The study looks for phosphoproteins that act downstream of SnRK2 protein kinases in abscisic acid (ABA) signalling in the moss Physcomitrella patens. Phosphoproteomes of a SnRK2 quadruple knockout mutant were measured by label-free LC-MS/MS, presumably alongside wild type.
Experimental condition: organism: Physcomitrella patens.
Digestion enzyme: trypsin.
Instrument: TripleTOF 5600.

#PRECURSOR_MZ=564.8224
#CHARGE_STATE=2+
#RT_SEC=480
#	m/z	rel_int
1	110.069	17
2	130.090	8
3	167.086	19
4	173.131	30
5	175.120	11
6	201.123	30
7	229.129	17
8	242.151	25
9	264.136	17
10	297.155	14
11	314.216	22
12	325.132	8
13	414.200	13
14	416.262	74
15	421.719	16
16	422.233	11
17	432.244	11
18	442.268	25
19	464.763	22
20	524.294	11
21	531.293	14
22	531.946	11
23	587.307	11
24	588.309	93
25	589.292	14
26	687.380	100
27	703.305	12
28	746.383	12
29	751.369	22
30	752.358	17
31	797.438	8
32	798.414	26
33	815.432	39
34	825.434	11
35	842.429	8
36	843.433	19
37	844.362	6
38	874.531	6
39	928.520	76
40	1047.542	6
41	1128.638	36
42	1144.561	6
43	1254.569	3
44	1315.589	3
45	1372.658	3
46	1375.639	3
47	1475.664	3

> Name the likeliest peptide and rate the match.
TVLQVGDGIAR
Reliability: near certain

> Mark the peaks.
mz,ion
173.13,a2
175.12,y1
201.12,b2
229.13,y2-NH3
242.15,internal LQ
416.26,y4
442.27,b4
464.76,y9++
531.29,y5
588.31,y6
687.38,y7
797.44,y8-H2O
798.41,y8-NH3
815.43,y8
928.52,y9
1128.64,precursor

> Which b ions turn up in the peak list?
b2 and b4.

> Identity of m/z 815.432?
The m/z 815.432 peak is y8, meaning the last 8 residues (QVGDGIAR), charge 1+.

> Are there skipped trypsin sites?
The peptide contains none.